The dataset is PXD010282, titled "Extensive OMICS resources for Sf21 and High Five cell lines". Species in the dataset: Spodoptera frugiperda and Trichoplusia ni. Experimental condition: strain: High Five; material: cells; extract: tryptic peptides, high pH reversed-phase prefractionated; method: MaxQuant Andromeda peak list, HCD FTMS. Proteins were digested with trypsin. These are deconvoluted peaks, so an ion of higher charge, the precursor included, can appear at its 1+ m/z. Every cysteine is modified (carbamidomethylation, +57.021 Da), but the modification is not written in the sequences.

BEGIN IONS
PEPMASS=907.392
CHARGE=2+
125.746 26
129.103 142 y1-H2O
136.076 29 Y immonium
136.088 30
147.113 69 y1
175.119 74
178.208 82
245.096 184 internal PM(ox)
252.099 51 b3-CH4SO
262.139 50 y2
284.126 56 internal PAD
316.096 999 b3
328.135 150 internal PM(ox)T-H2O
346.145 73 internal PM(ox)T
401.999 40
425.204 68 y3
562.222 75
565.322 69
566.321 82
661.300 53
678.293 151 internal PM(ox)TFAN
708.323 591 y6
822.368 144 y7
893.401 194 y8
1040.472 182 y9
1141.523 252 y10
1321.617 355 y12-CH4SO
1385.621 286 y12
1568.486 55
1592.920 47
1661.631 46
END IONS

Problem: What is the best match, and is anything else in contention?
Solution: (pyro)-QGM(ox)LPM(ox)TFANPADYDK
Confidence: 99%
Other possibilities: nothing close

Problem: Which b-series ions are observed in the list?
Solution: b3.

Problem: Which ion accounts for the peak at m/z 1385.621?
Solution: The m/z 1385.621 peak is y12, meaning the last 12 residues (PMTFANPADYDK), charge 1+.

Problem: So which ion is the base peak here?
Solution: What appears at m/z 316.096 is b3, namely the first 3 residues (QGM), charge 1+.

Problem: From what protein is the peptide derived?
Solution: Aconitate hydratase, mitochondrial (LOC113494725, A0A7E5VL02, Trichoplusia ni), residues 708 to 723.